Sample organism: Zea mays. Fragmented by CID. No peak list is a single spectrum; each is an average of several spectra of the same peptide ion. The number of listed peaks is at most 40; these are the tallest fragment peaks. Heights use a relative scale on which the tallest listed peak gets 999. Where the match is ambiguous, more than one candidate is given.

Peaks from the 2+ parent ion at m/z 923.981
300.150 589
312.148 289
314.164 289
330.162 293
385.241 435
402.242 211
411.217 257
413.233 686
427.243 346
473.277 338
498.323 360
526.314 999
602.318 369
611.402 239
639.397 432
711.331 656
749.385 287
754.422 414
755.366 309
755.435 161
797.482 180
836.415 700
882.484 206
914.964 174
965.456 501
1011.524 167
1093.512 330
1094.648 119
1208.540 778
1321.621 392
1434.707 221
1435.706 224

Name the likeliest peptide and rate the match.
1. VAEILLDQESFEANIR (very high, 99%)

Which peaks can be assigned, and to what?
402.242 -> y3, 473.277 -> y4, 602.318 -> y5, 749.385 -> y6, 836.415 -> y7, 965.456 -> y8, 1093.512 -> y9, 1208.540 -> y10, 1321.621 -> y11, 1434.707 -> y12, 300.150 -> b3, 413.233 -> b4, 526.314 -> b5, 639.397 -> b6, 754.422 -> b7, 882.484 -> b8, 1011.524 -> b9, 385.241 -> a4, 498.323 -> a5, 611.402 -> a6, 914.964 -> prec-H2O++, 314.164 -> internal-AEI, 427.243 -> internal-AEIL, 755.435 -> b7 13C, 1435.706 -> y12 13C

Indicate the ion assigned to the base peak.
m/z 526.314, ion b5, the first 5 residues (VAEIL), charge 1+.

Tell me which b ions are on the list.
b3, b4, b5, b6, b7, b8 and b9.

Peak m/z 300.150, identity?
For m/z 300.150, the assignment is b3: the first 3 residues (VAE), charge 1+.